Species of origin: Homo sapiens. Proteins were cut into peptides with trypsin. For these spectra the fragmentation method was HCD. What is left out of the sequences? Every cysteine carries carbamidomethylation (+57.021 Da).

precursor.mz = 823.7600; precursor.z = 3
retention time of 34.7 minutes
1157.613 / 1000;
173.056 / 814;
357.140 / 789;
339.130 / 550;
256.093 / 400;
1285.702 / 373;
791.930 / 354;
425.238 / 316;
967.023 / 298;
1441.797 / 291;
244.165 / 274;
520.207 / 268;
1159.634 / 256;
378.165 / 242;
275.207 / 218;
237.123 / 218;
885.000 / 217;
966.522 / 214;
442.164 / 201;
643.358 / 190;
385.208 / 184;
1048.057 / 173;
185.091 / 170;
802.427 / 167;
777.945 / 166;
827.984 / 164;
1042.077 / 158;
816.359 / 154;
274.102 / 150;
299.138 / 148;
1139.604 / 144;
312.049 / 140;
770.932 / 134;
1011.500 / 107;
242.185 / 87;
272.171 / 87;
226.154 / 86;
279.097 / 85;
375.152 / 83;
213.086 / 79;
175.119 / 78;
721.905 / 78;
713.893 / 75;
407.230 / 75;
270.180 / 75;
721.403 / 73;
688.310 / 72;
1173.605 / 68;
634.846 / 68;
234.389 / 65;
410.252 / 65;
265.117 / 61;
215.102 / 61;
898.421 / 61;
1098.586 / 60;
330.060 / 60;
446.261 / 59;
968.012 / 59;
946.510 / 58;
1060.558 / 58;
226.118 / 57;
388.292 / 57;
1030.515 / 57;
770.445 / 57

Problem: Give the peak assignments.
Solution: 173.056: b1; 215.102: internal DV; 226.154: internal KP; 237.123: internal TY-CO; 242.185: internal LK; 256.093: b2-H2O; 265.117: internal TY; 270.180: internal VLG; 274.102: b2; 275.207: y2; 279.097: internal YD; 357.140: b3-H2O; 375.152: b3; 378.165: internal YDV; 385.208: internal DVLG; 388.292: y3; 442.164: internal YYD; 520.207: b4-H2O; 634.846: y11-NH3^2+; 643.358: y11^2+; 721.403: y13^2+; 721.905: y13^2+ M+1; 777.945: y14^2+; 885.000: y16^2+; 946.510: y8; 966.522: y17^2+; 967.023: y17^2+ M+1; 1048.057: y18^2+; 1060.558: y9; 1098.586: y19^2+; 1139.604: y10-H2O; 1157.613: y10; 1285.702: y11; 1441.797: y13

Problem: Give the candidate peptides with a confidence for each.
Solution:
* (carb)-ETTYYDVLGVKPNATQEELKK (0.90)

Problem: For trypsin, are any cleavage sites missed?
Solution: Missed after K20; count 1.

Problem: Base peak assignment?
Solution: m/z 1157.613 is labelled y10, which refers to the last 10 residues (PNATQEELKK), charge 1+.

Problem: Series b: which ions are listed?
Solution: b1, b2 and b3.

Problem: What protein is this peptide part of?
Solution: DnaJ homolog subfamily A member 1 (DNAJA1, P31689), residues 4 to 24.